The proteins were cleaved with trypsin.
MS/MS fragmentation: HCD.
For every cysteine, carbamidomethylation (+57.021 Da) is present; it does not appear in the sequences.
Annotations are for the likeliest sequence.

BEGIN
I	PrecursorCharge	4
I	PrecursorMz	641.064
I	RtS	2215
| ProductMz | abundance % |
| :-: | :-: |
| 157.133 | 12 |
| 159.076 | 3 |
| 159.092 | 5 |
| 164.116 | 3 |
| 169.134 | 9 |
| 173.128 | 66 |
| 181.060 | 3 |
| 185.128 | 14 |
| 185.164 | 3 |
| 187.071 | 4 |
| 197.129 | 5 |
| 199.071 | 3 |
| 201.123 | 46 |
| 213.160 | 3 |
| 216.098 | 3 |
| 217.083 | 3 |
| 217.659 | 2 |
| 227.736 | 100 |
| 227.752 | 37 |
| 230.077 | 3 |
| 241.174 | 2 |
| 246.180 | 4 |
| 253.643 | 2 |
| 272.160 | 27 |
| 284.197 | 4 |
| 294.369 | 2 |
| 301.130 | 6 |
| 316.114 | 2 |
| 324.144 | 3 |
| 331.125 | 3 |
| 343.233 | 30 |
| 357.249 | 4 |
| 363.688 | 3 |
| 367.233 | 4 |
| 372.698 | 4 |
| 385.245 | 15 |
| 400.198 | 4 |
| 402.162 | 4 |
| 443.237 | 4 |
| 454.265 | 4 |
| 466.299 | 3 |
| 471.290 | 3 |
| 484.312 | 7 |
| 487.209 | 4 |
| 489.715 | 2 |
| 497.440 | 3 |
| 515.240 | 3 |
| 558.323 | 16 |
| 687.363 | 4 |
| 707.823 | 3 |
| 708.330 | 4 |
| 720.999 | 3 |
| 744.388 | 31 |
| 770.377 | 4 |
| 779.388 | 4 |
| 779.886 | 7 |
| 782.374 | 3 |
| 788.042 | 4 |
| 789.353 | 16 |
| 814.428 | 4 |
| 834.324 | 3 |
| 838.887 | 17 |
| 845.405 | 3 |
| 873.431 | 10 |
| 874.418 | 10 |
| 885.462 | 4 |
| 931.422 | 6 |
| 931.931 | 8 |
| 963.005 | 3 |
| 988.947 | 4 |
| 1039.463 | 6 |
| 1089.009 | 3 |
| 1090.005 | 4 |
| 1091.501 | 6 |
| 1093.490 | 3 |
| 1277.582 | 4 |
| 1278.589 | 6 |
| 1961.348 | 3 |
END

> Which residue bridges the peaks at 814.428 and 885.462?
Observed 71.034, residue mass 71.037, matched to alanine (A).

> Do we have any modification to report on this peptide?
None to report.

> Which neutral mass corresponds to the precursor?
Applying (m/z − 1.00728) × 4 yields 2560.227 Da.

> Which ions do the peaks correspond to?
y2 at 246.180; y3 at 343.233; y4 at 471.290; y5 at 558.323; y6 at 687.363; y7 at 744.388; y7++ at 372.698; y8 at 873.431; y10 at 1091.501; y11 at 1277.582; y12++ at 707.823; y13++ at 789.353; y14++ at 838.887; y15++ at 874.418; y16++ at 931.422; y17++ at 988.947; y18++ at 1039.463; y19++ at 1089.009; b2 at 201.123; b3 at 272.160; b4 at 385.245; b5 at 484.312; b8 at 814.428; b9 at 885.462; b14++ at 779.388; y4-NH3 at 454.265; y7-H2O++ at 363.688; b4-H2O at 367.233; b5-H2O at 466.299; b14-H2O++ at 770.377; a2 at 173.128; a4 at 357.249; internal-AL-CO at 157.133; internal-EG-CO at 159.076; internal-PV-CO at 169.134; internal-AL at 185.128; internal-LV-CO at 185.164; internal-EG at 187.071; internal-PV at 197.129; internal-TD-H2O at 199.071; internal-LV at 213.160; internal-SQ at 216.098; internal-TD at 217.083; internal-DN at 230.077; internal-VAL at 284.197; internal-YH at 301.130; internal-EGE at 316.114; internal-HW at 324.144; internal-TDN at 331.125; internal-VYH at 400.198; internal-TDNA at 402.162; internal-YHW at 487.209; imm. W at 159.092; y12++ iso1 at 708.330; b14++ iso1 at 779.886; y16++ iso1 at 931.931; y11 iso1 at 1278.589

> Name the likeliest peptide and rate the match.
TVALVTDNAVYHWSMEGESQPVK (near certain, 99%)

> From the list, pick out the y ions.
y2, y3, y4, y5, y6, y7, y8, y10, y11, y12, y13, y14, y15, y16, y17, y18 and y19.

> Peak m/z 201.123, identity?
Assignment for m/z 201.123: b2, i.e. the first 2 residues (TV), charge 1+.

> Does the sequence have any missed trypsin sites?
None.